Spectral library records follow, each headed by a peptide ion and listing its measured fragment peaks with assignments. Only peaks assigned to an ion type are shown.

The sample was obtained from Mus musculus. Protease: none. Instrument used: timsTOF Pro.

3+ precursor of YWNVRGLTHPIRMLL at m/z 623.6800
| 322.153 | 21 | "a2";
| 367.241 | 14 | "PIR internal";
| 532.324 | 61 | "y4";
| 611.368 | 63 | "PIRML internal";
| 645.403 | 110 | "y5";
| 725.427 | 44 | "y6-NH3";
| 742.461 | 999 | "y6";
| 861.464 | 80 | "a7";
| 889.466 | 107 | "b7";
| 962.512 | 133 | "a8";
| 972.506 | 105 | "b8-H2O";
| 980.572 | 57 | "y8";
| 990.512 | 326 | "b8";
| 1099.573 | 250 | "a9";
| 1127.574 | 112 | "b9";
| 1476.784 | 70 | "b12-NH3";
| 1519.882 | 315 | "y13";
| 1705.951 | 359 | "y14";
| 1869.017 | 679 | "precursor"
Match confidence: high

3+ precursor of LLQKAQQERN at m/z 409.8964
| 329.142 | 76 | "y5-NH3^2";
| 418.197 | 300 | "y3";
| 437.236 | 154 | "y7^2";
| 546.260 | 264 | "y4";
| 657.280 | 519 | "y5-NH3";
| 674.315 | 579 | "y5";
| 728.336 | 272 | "y6-NH3";
| 745.348 | 999 | "y6";
| 873.445 | 496 | "y7";
| 984.458 | 471 | "y8-NH3";
| 1001.499 | 368 | "y8";
| 1114.603 | 345 | "y9"
Match confidence: high